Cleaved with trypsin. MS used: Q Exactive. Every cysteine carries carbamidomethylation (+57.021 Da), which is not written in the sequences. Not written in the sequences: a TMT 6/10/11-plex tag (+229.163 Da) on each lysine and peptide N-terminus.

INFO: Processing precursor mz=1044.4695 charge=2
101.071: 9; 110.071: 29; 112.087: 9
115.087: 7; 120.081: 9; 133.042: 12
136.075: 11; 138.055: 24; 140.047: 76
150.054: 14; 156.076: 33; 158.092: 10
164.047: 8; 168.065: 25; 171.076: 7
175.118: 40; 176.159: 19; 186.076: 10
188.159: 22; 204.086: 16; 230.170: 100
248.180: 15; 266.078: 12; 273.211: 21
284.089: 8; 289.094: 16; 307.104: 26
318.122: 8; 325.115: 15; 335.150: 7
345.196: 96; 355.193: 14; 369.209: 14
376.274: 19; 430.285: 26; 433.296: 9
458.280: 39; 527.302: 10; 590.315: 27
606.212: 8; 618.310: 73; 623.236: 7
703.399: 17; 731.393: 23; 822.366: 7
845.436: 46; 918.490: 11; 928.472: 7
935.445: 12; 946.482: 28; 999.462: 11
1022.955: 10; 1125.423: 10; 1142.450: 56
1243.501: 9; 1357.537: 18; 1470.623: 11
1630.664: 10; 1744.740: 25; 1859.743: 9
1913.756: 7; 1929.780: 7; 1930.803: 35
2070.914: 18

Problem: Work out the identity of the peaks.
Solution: y1 = 175.118, y2 = 335.150, y4 = 623.236, y9 = 1142.450, y10 = 1243.501, y11 = 1357.537, y12 = 1470.623, y13 = 1630.664, b1 = 345.196, b2 = 458.280, b3 = 618.310, b4 = 731.393, b5 = 845.436, b6 = 946.482, y1-NH3 = 158.092, y2-NH3 = 318.122, y4-NH3 = 606.212, y9-NH3 = 1125.423, b6-H2O = 928.472, a2 = 430.285, a3 = 590.315, a4 = 703.399, a6 = 918.490, int. CQ = 289.094, Q immonium = 101.071, R-NH3 immonium = 112.087, F immonium = 120.081, C(cam) immonium = 133.042, tag ion = 230.170

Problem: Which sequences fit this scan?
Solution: DLCINTPGSFMCQCR (very strong, 99%)